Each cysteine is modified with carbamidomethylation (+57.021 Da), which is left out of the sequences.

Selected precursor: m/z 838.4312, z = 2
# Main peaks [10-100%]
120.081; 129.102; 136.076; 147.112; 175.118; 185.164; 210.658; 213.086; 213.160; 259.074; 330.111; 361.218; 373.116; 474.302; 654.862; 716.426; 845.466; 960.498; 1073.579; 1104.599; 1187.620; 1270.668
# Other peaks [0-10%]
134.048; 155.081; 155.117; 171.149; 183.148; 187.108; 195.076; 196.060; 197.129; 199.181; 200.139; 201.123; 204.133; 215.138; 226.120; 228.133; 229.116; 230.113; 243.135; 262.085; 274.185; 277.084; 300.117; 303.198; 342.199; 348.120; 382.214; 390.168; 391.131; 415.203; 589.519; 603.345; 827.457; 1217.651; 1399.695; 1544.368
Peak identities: 175.118 (y1) | 274.185 (y2) | 361.218 (y3) | 474.302 (y4) | 603.345 (y5) | 716.426 (y6) | 845.466 (y7) | 960.498 (y8) | 1073.579 (y9) | 1187.620 (y10) | 213.160 (b2) | 342.199 (b3) | 827.457 (y7-H2O) | 1270.668 (y11-CH4SO) | 1399.695 (y12-CH4SO) | 185.164 (a2) | 187.108 (int(SV)) | 200.139 (int(NI-CO)) | 201.123 (int(LS)) | 215.138 (int(LE-CO)) | 228.133 (int(NI)) | 229.116 (int(ID)) | 243.135 (int(LE)) | 259.074 (int(EM(+15.99)-H2O)) | 262.085 (int(M(+15.99)N)) | 277.084 (int(EM(+15.99))) | 373.116 (int(EM(+15.99)N-H2O)) | 390.168 (int(LEM(+15.99))) | 391.131 (int(EM(+15.99)N))
Sequence: VLEM(+15.99)NIDELELSVR (0.99)
Elemental formula: C71H122N18O26S; Calculated mass: 1674.8498 Da; Bonds covered: 12 of 13; Neutral mass: 1674.848 Da; Order not fixed by the main ion series: V1-L2

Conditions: Sample conditions: organism: human gut metagenome; material: feces. Digestion was done with trypsin. Acquired on Q Exactive HF.